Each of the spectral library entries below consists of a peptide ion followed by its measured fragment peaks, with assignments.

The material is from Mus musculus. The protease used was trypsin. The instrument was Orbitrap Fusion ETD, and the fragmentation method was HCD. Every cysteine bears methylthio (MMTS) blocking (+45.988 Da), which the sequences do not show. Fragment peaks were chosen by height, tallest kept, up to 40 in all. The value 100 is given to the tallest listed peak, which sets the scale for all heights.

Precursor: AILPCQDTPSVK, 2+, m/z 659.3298
[
	120.081,28
	129.102,31 y1-H2O
	130.086,12 y1-NH3
	136.075,39
	147.113,26 y1
	157.133,48 a2
	173.568,19
	173.588,21
	175.119,13
	183.149,11
	185.128,55 b2
	185.165,14
	205.100,10
	219.062,12
	249.098,15
	267.110,20
	272.171,10
	320.134,11
	338.146,16
	430.267,33 y4
	510.729,57 y9++
	531.315,21 y5
	567.272,12 y10++
	591.194,10 int PCQDT
	601.330,11
	646.345,15 y6
	700.400,14
	735.358,11
	774.404,23 y7
	813.475,15
	814.466,12
	865.518,10
	910.538,33
	923.401,43 y8
	979.601,10
	1020.452,100 y9
	1049.641,14
	1050.648,18
	1075.498,11
	1133.535,11 y10
]
Reliability: 99%